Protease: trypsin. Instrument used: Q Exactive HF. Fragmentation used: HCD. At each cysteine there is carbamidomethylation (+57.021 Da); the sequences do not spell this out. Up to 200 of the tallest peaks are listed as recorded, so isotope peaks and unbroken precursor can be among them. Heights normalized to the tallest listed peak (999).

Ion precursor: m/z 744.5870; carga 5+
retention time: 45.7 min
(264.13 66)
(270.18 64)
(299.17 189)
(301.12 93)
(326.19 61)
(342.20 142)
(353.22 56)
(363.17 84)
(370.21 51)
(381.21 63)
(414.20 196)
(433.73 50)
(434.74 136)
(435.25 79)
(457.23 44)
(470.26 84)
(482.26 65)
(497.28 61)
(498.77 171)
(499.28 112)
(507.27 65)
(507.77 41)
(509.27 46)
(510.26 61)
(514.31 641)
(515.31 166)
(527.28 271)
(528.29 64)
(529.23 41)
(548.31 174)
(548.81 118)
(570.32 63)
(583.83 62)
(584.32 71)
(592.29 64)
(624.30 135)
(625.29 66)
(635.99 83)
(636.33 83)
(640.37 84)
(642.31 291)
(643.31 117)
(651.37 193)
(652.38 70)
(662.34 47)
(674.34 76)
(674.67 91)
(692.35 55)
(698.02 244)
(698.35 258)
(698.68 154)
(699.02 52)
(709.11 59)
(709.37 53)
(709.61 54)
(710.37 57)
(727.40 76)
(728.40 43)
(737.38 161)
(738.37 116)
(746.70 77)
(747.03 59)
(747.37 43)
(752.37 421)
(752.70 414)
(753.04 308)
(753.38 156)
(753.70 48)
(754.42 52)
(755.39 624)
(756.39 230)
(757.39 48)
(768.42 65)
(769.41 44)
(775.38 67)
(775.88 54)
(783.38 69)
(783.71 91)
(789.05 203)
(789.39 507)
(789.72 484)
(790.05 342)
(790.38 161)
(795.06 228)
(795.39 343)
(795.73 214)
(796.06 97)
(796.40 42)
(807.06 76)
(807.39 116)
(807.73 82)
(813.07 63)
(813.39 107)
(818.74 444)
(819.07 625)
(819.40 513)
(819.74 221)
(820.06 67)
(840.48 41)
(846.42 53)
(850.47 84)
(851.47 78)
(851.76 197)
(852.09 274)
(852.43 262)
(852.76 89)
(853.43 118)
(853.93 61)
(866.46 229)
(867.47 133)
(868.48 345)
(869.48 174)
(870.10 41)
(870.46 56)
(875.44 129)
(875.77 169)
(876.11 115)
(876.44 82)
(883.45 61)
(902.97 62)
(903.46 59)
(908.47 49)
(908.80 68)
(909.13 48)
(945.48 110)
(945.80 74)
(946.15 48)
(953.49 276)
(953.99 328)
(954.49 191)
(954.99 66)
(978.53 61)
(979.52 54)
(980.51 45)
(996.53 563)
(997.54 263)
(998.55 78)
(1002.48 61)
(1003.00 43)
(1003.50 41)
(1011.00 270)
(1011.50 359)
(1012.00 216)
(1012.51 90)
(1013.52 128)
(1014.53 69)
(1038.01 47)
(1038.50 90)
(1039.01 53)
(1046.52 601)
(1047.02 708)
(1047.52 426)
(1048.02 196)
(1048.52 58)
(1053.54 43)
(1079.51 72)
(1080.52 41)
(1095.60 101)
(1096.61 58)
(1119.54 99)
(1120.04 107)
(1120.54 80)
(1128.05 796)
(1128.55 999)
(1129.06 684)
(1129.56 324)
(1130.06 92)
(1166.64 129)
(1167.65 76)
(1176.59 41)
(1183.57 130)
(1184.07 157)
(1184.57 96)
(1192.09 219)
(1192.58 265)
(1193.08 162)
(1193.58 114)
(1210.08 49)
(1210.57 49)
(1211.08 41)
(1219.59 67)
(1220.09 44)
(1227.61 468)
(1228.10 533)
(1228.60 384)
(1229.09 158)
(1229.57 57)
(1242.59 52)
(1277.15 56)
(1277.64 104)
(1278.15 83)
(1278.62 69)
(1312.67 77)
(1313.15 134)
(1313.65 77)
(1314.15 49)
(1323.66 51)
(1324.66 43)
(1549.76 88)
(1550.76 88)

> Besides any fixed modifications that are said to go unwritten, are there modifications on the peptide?
None.

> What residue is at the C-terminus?
R (arginine).

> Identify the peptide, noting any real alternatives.
- LDIGQDLIQVAVAQYADTVRPEFYFNTHPNKR [confident]

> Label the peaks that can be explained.
internal VAV 270.18; internal IGQ 299.17; internal GQD 301.12; y(5)++ 326.19; b(3) 342.20; internal AQY 363.17; internal AVAQ 370.21; b(4)-H2O 381.21; internal DIGQ 414.20; y(7)++ 433.73; internal QDLI 470.26; y(4)-NH3 497.28; b(5)-H2O 509.27; b(5)-NH3 510.26; y(4) 514.31; y(4) iso1 515.31; b(5) 527.28; b(5) iso1 528.29; b(6)-H2O 624.30; y(15)+++ 635.99; y(15)+++ iso1 636.33; b(6) 642.31; b(6) iso1 643.31; y(5) 651.37; y(5) iso1 652.38; y(10)++ 662.34; y(16)+++ 674.34; y(16)+++ iso1 674.67; y(17)+++ 698.02; y(17)+++ iso1 698.35; y(17)+++ iso2 698.68; y(17)+++ iso3 699.02; a(7) 727.40; a(7) iso1 728.40; b(7)-H2O 737.38; b(7)-NH3 738.37; y(18)+++ 752.37; y(18)+++ iso1 752.70; y(18)+++ iso2 753.04; b(7) 755.39; b(7) iso1 756.39; y(12)++ 775.38; y(12)++ iso1 775.88; y(19)+++ 795.06; y(19)+++ iso1 795.39; y(19)+++ iso2 795.73; y(19)+++ iso3 796.06; y(20)+++ 818.74; y(20)+++ iso1 819.07; y(20)+++ iso2 819.40; y(20)+++ iso3 819.74; a(8) 840.48; b(8)-H2O 850.47; b(8)-H2O iso1 851.47; y(21)+++ 851.76; y(21)+++ iso1 852.09; y(21)+++ iso2 852.43; y(21)+++ iso3 852.76; y(7) 866.46; b(8) 868.48; b(8) iso1 869.48; y(22)+++ 875.44; y(22)+++ iso1 875.77; y(22)+++ iso2 876.11; y(22)+++ iso3 876.44; y(14)++ 902.97; y(23)+++ 908.47; y(23)+++ iso1 908.80; y(23)+++ iso2 909.13; y(15)++ 953.49; y(15)++ iso1 953.99; y(15)++ iso2 954.49; y(15)++ iso3 954.99; b(9)-H2O 978.53; b(9) 996.53; b(9) iso1 997.54; b(9) iso2 998.55; y(16)++ 1011.00; y(16)++ iso1 1011.50; y(16)++ iso2 1012.00; y(16)++ iso3 1012.51; y(8) 1013.52; y(8) iso1 1014.53; y(17)-NH3++ 1038.01; y(17)++ 1046.52; y(17)++ iso1 1047.02; y(17)++ iso2 1047.52; y(17)++ iso3 1048.02; b(10) 1095.60; b(10) iso1 1096.61; y(18)-NH3++ 1119.54; y(18)-NH3++ iso1 1120.04; y(18)-NH3++ iso2 1120.54; y(18)++ 1128.05; y(18)++ iso1 1128.55; y(18)++ iso2 1129.06; y(18)++ iso3 1129.56; b(11) 1166.64; b(11) iso1 1167.65; y(9) 1176.59; y(19)-NH3++ 1183.57; y(19)-NH3++ iso1 1184.07; y(19)-NH3++ iso2 1184.57; y(19)++ 1192.09; y(19)++ iso1 1192.58; y(19)++ iso2 1193.08; y(19)++ iso3 1193.58; y(20)++ 1227.61; y(20)++ iso1 1228.10; y(20)++ iso2 1228.60; y(20)++ iso3 1229.09; y(21)++ 1277.15; y(21)++ iso1 1277.64; y(21)++ iso2 1278.15; y(22)++ 1312.67; y(10) 1323.66; y(10) iso1 1324.66; y(12) 1549.76; y(12) iso1 1550.76

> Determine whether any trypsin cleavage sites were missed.
The missed-cleavage count is 1, with no cut after K31.

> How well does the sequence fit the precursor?
theoretical_mz=744.5853; error=+2.2 ppm.

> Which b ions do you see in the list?
b3, b5, b6, b7, b8, b9, b10 and b11.